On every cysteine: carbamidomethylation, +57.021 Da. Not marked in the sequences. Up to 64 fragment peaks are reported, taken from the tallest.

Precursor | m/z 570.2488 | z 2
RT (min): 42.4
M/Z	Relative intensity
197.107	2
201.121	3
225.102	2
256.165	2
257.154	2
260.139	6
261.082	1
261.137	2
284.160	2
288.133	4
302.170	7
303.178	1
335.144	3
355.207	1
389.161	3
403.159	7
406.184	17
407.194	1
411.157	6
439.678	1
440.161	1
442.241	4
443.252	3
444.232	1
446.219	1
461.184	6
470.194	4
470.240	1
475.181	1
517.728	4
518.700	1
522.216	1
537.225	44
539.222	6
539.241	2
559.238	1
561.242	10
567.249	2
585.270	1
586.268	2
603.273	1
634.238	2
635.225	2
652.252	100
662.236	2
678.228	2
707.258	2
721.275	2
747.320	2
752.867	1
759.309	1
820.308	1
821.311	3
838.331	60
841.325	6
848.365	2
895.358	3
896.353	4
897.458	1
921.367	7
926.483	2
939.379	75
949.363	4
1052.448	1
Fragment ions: 201.12 is b2 | 260.14 is internal TW-CO | 284.16 is b3-H2O | 288.13 is internal TW | 302.17 is b3 | 335.14 is y2 | 389.16 is y3-NH3 | 403.16 is internal TWD | 406.18 is y3 | 411.16 is y6-NH3(2+) | 461.18 is y7-H2O(2+) | 470.19 is y7(2+) | 470.24 is b4-H2O | 517.73 is y8-H2O(2+) | 537.23 is y4 | 561.24 is precursor-H2O(2+) | 585.27 is b5-H2O | 603.27 is b5 | 634.24 is y5-H2O | 635.23 is y5-NH3 | 652.25 is y5 | 820.31 is y6-H2O | 821.31 is y6-NH3 | 838.33 is y6 | 921.37 is y7-H2O | 939.38 is y7 | 1052.45 is y8
Match: SLTWDMACR (0.99)
Mods: only the fixed ones | Molecular formula: C47H74N14O15S2 | Calculated monoisotopic mass: 1138.4900 Da | Backbone bonds with an ion: 7 of 8 | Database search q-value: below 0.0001 | Protein match: Elongation factor Tu, mitochondrial (TUFM, P49411) | Neutral mass: 1138.483 Da | Cleavage: one end was not made by the enzyme | Residues whose order the peaks leave open: C8-R9

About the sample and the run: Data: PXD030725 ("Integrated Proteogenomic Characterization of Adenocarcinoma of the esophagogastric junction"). The biological source of the sample is Homo sapiens. Sample conditions: material: esophagogastric junction tissue. The sample was digested using trypsin. Instrument of acquisition: autoflex.